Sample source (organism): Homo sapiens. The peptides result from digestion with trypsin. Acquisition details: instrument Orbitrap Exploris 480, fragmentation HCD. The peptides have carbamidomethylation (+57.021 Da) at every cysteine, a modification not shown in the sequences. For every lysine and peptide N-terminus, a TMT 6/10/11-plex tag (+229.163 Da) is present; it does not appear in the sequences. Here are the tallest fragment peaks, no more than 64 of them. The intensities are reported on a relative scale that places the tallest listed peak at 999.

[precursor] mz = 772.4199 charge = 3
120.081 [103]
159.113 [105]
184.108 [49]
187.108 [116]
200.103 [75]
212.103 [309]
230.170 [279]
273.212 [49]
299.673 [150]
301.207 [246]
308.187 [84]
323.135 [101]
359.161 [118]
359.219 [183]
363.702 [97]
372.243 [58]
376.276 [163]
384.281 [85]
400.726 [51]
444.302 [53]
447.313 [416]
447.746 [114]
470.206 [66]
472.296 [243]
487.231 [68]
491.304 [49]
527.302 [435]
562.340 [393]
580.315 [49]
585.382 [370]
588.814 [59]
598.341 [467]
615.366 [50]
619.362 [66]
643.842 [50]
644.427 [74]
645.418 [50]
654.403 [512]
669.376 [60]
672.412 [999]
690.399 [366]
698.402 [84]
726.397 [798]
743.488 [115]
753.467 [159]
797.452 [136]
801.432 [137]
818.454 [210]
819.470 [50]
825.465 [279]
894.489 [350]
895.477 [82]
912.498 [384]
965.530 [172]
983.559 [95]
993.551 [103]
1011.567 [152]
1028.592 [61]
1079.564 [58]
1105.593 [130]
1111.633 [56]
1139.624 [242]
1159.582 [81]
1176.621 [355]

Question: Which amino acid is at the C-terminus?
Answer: That is lysine (K).

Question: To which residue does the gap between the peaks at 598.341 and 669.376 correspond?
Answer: A difference of 71.035 is observed; it matches alanine (A), residue mass 71.037.

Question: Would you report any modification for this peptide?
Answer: Modifications to report: none.

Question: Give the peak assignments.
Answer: 120.081 (imm(F)); 230.170 (intact tag); 273.212 (a1); 301.207 (b1); 372.243 (b2); 376.276 (y1); 447.746 (y5++); 491.304 (y2); 598.341 (b4); 619.362 (y3); 669.376 (b5); 894.489 (y5); 965.530 (b8-H2O); 1105.593 (y7)

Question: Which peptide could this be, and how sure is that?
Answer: AAPEAQVSVQPNFQQDK
Est. probability: 0.99
Could also be: none

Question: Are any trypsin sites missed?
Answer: No.

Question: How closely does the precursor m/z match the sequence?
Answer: m/z (calc) = 772.4180; error = +2.4 ppm.

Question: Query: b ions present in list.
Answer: b1, b2, b4 and b5.

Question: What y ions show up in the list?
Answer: y1, y2, y3, y5 and y7.